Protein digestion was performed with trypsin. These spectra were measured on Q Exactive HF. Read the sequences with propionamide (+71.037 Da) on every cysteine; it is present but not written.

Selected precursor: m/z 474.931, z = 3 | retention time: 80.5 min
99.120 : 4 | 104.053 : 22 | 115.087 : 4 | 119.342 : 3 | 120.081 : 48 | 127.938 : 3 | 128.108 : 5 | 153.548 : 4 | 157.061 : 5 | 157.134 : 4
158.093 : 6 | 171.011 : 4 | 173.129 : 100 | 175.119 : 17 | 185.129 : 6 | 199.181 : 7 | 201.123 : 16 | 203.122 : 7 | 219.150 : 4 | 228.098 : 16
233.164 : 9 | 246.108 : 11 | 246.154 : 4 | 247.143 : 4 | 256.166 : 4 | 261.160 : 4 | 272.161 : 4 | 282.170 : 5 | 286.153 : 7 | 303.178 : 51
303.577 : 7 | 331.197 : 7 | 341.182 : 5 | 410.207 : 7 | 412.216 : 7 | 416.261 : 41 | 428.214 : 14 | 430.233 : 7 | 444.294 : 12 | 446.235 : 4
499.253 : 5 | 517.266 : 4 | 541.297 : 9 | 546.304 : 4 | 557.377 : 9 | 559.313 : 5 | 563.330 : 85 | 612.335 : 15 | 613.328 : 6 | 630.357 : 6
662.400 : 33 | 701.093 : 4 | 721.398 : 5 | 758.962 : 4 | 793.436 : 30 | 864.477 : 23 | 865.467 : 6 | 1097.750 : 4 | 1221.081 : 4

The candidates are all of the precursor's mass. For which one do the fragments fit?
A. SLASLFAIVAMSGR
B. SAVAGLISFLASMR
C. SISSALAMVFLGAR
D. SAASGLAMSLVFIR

Answer: C

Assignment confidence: secure
Ion assignments: imm M = 104.053, imm F = 120.081, int AL-28 = 157.134, y1-17 = 158.093, a2 = 173.129, y1 = 175.119, int AL = 185.129, b2 = 201.123, int VF-28 = 219.150, int SSA-18 = 228.098, int FL-28 = 233.164, int SSA = 246.108, y2 = 246.154, int VF = 247.143, int ALA = 256.166, int FL = 261.160, int SAL = 272.161, y5(2+) = 282.170, y3-17 = 286.153, y3 = 303.178, y4 = 416.261, b5-18 = 428.214, b6-18 = 541.297, y5-17 = 546.304, b6 = 559.313, y5 = 563.330, b7-18 = 612.335, y6 = 662.400, y7 = 793.436, y8 = 864.477